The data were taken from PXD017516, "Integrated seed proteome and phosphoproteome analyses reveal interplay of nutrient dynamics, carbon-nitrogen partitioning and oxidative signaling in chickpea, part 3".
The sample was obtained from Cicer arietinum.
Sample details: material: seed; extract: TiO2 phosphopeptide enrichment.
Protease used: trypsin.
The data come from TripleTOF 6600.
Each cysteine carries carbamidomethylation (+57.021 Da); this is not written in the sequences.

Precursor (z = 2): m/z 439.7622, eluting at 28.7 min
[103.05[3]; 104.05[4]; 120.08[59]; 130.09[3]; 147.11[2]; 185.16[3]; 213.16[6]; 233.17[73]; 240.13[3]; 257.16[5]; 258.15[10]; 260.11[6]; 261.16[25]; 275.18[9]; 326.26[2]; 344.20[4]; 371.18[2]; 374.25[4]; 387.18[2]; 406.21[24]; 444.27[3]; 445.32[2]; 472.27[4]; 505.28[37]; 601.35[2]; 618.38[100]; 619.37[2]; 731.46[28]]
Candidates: {"FLIVMQK": "50%", "FLLVMQK": "50%"}
Mass alone cannot separate the I and L versions.
Neutral mass: 877.510 Da
Matched peaks for the leading candidate:
| m/z | ion |
|---|---|
| 104.05 | immonium M |
| 120.08 | immonium F |
| 130.09 | y1-NH3 |
| 147.11 | y1 |
| 233.17 | a2 |
| 258.15 | y2-NH3 |
| 261.16 | b2 |
| 275.18 | y2 |
| 374.25 | b3 |
| 406.21 | y3 |
| 472.27 | int. IVMQ |
| 505.28 | y4 |
| 601.35 | y5-NH3 |
| 618.38 | y5 |
| 731.46 | y6 |